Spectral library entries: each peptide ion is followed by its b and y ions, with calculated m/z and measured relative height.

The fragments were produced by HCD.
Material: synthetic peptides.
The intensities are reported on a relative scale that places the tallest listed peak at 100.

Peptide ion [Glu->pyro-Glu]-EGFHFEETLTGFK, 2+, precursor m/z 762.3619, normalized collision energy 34
147.113   44 "y1"
294.181   30 "y2"
351.203   50 "y3"
452.250   47 "y4"
453.188   100 "b4"
480.198   4 "b8^2+"
565.334   12 "y5"
587.264   4 "b10^2+"
600.257   33 "b5"
604.801   31 "y10^2+"
666.382   14 "y6"
678.335   2 "y11^2+"
729.299   35 "b6"
795.425   18 "y7"
858.342   36 "b7"
924.467   40 "y8"
959.389   36 "b8"
1071.536   53 "y9"
1173.521   4 "b10"
1208.595   2 "y10"
1230.543   12 "b11"
1377.611   3 "b12"

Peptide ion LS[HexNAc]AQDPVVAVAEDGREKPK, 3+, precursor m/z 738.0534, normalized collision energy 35
147.113   5 "y1"
244.166   44 "y2"
372.261   3 "y3"
600.323   4 "y11^2+"
649.857   10 "y12^2+"
714.426   39 "y6"
747.917   100 "y14^2+"
805.431   21 "y15^2+"
829.453   10 "y7"
869.460   8 "y16^2+"
904.979   10 "y17^2+"
958.495   12 "y8"
1029.532   56 "y9"
1128.601   33 "y10"
1199.638   69 "y11"
1298.706   32 "y12"
1397.775   4 "y13"
1494.828   49 "y14"
1609.854   11 "y15"

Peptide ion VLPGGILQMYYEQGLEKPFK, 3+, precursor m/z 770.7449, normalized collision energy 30
147.113   13 "y1"
213.160   36 "b2"
294.181   11 "y2"
381.231   1 "y6^2+"
391.234   68 "y3"
409.742   8 "y7^2+"
473.771   7 "y8^2+"
519.329   32 "y4"
538.293   8 "y9^2+"
619.824   11 "y10^2+"
648.372   19 "y5"
701.356   13 "y11^2+"
761.456   12 "y6"
766.876   16 "y12^2+"
818.477   57 "y7"
830.906   13 "y13^2+"
887.448   36 "y14^2+"
943.990   4 "y15^2+"
946.536   21 "y8"
972.500   16 "y16^2+"
1001.011   41 "y17^2+"
1049.537   100 "y18^2+"
1075.578   28 "y9"
1238.642   33 "y10"
1401.705   19 "y11"
1532.745   13 "y12"
1660.804   7 "y13"

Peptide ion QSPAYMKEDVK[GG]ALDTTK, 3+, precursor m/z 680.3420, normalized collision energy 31
147.113   17 "y1"
216.098   22 "b2"
248.160   10 "y2"
349.208   17 "y3"
445.751   8 "y7^2+"
464.235   14 "y4"
495.285   6 "y8^2+"
577.319   13 "y5"
648.356   38 "y6"
681.367   19 "y11^2+"
696.335   4 "b11^2+"
746.887   32 "y12^2+"
828.419   39 "y13^2+"
863.938   29 "y14^2+"
890.494   21 "y7"
912.464   100 "y15^2+"
935.429   3 "b8"
955.980   8 "y16^2+"
989.563   8 "y8"
1104.589   8 "y9"
1149.525   4 "b10"
1233.632   11 "y10"
1361.727   6 "y11"
1492.768   3 "y12"

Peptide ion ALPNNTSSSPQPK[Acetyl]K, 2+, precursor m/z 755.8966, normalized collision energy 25
185.128   1 "b2"
414.271   6 "y3"
639.382   3 "y5"
663.836   100 "y12^2+"
720.378   1 "y13^2+"
726.414   1 "y6"
813.446   2 "y7"
900.479   3 "y8"
1001.526   2 "y9"
1097.522   1 "b11"
1115.569   2 "y10"
1229.612   1 "y11"
1326.665   3 "y12"

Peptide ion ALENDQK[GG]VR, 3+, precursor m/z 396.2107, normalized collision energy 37
175.119   100 "y1"
185.128   19 "b2"
274.187   80 "y2"
516.325   44 "y3"
644.384   33 "y4"
759.411   31 "y5"
873.454   14 "y6"
1002.496   7 "y7"

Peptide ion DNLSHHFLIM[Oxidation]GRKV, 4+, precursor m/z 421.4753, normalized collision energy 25
118.086   14 "y1"
230.077   45 "b2"
303.673   4 "y5^2+"
327.197   4 "y8^3+"
343.161   3 "b3"
352.659   1 "b6^2+"
360.215   14 "y6^2+"
372.883   14 "y9^3+"
416.757   14 "y7^2+"
418.569   33 "y10^3+"
447.580   85 "y11^3+"
459.304   12 "y4"
485.275   100 "y12^3+"
490.292   19 "y8^2+"
523.289   30 "y13^3+"
558.821   29 "y9^2+"
606.339   20 "y5"
627.350   12 "y10^2+"
670.866   14 "y11^2+"
719.423   7 "y6"

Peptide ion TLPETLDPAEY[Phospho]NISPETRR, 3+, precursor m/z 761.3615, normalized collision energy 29
175.119   2 "y1"
215.139   13 "b2"
329.685   4 "y5^2+"
373.201   4 "y6^2+"
441.234   4 "b4"
608.280   4 "y9^2+"
658.363   6 "y5"
745.395   4 "y6"
756.846   100 "y12^2+"
814.359   23 "y13^2+"
870.901   15 "y14^2+"
921.425   48 "y15^2+"
1034.473   44 "y17^2+"
1512.684   5 "y12"

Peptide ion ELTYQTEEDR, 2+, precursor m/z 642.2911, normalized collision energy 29
175.119   20 "y1"
243.134   34 "b2"
290.146   16 "y2"
344.182   14 "b3"
389.172   4 "y6^2+"
419.188   15 "y3"
470.704   6 "y7^2+"
507.245   1 "b4"
521.228   2 "y8^2+"
548.231   28 "y4"
635.304   1 "b5"
649.279   100 "y5"
777.337   83 "y6"
940.401   59 "y7"
1041.448   59 "y8"

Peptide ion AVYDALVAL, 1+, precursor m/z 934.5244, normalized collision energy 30
171.113   18 "b2"
203.139   5 "y2"
302.207   3 "y3"
334.176   8 "b3"
449.203   41 "b4"
520.240   81 "b5"
633.324   100 "b6"
732.393   20 "b7"
803.430   5 "b8"

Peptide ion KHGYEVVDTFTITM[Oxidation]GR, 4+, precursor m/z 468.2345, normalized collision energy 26
232.140   6 "y2"
240.615   12 "y4^2+"
266.161   1 "b2"
297.157   8 "y5^2+"
308.148   4 "b5^2+"
343.838   1 "b9^3+"
347.681   4 "y6^2+"
357.682   13 "b6^2+"
379.176   18 "y3"
407.216   5 "b7^2+"
421.215   2 "y7^2+"
426.544   2 "b11^3+"
464.238   10 "b12^3+"
464.730   15 "b8^2+"
480.223   100 "y4"
486.246   1 "b4"
515.254   32 "b9^2+"
588.788   11 "b10^2+"
593.308   39 "y5"
615.289   9 "b5"
639.312   14 "b11^2+"
694.355   23 "y6"
714.357   15 "b6"
813.425   7 "b7"
841.424   1 "y7"
928.452   9 "b8"
1029.500   13 "b9"

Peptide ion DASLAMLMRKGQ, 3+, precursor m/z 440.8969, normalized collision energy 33
147.076   42 "y1"
187.071   46 "b2"
204.098   4 "y2"
274.103   10 "b3"
310.171   3 "y5^2+"
332.193   6 "y3"
366.713   21 "y6^2+"
432.233   43 "y7^2+"
467.752   100 "y8^2+"
488.294   13 "y4"
524.294   24 "y9^2+"
559.296   4 "b10^2+"
567.810   39 "y10^2+"
603.328   6 "y11^2+"
619.334   40 "y5"
732.419   48 "y6"
863.459   28 "y7"
934.496   33 "y8"